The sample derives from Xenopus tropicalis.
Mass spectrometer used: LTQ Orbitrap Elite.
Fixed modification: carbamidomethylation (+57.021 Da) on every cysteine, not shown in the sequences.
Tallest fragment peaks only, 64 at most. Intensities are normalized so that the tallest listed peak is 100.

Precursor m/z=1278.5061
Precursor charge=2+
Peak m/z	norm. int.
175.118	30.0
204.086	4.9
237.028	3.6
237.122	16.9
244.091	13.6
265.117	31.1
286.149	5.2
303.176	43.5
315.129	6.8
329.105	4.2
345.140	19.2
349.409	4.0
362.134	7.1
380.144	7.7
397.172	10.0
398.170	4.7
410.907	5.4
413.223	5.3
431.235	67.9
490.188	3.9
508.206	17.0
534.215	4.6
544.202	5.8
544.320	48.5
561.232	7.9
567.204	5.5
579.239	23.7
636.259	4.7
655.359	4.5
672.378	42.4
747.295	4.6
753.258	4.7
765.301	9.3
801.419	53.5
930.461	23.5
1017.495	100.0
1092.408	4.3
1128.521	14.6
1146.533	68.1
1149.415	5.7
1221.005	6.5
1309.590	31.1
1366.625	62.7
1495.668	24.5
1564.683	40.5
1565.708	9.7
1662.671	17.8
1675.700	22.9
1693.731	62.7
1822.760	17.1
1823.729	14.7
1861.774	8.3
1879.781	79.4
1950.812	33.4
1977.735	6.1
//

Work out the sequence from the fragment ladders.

The precursor at m/z 1278.5061, charge 2+, has a neutral mass of 2554.998 Da.

y series | from C-terminus | start H2O + H+ (19.018):
y1 175.118: +156.100 = R
y2 303.176: +128.058 = Q
y3 431.235: +128.059 = Q
y4 544.320: +113.085 = L/I
y5 672.378: +128.058 = Q
y6 801.419: +129.041 = E
y7 930.461: +129.042 = E
y8 1017.495: +87.034 = S
y9 1146.533: +129.038 = E
y10 1309.590: +163.057 = Y
y11 1366.625: +57.035 = G
y12 1495.668: +129.043 = E
y13 1662.671: +167.003 = S(+79.97)
From the last y ion up to MH+: 893.33 = an unresolved gap

b series, N-terminal end first, starting from the mass of a proton (1.007):
b2 265.117: +264.110 = a gap that may be T + Y (this step gives no order)
b3 380.144: +115.027 = D
b4 508.206: +128.062 = Q
b5 579.239: +71.033 = A
b6 636.259: +57.020 = G
b7 765.301: +129.042 = E

From b 765.301, y 1662.671 and the neutral mass: 129.04 = E

These steps get as far as <gap 264.110>DQAGEES[+79.9663]EGYESEEQLQQR, leaving the gaps open. Leu and Ile weigh the same, so both are written L.

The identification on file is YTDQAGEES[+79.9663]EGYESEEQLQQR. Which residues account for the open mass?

The gap of 264.110 is YT, calculated 264.111.
Whole peptide: calculated 2554.997 Da, measured 2554.998.

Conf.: 0.99
Fragment assignments: [(175.118, "y1"), (237.122, "a2"), (244.091, "int DQ"), (265.117, "b2"), (286.149, "y2-NH3"), (303.176, "y2"), (315.129, "int DQA"), (345.140, "int TDQ"), (362.134, "b3-H2O"), (380.144, "b3"), (413.223, "y3-H2O"), (431.235, "y3"), (490.188, "b4-H2O"), (508.206, "b4"), (544.320, "y4"), (561.232, "b5-H2O"), (579.239, "b5"), (636.259, "b6"), (655.359, "y5-NH3"), (672.378, "y5"), (747.295, "b7-H2O"), (765.301, "b7"), (801.419, "y6"), (930.461, "y7"), (1017.495, "y8"), (1092.408, "b10-H3PO4"), (1128.521, "y9-H2O"), (1146.533, "y9"), (1149.415, "b11-H3PO4"), (1309.590, "y10"), (1366.625, "y11"), (1495.668, "y12"), (1564.683, "y13-H3PO4"), (1565.708, "y13-H3PO4 iso1"), (1662.671, "y13"), (1693.731, "y14-H3PO4"), (1822.760, "y15-H3PO4"), (1879.781, "y16-H3PO4"), (1950.812, "y17-H3PO4")]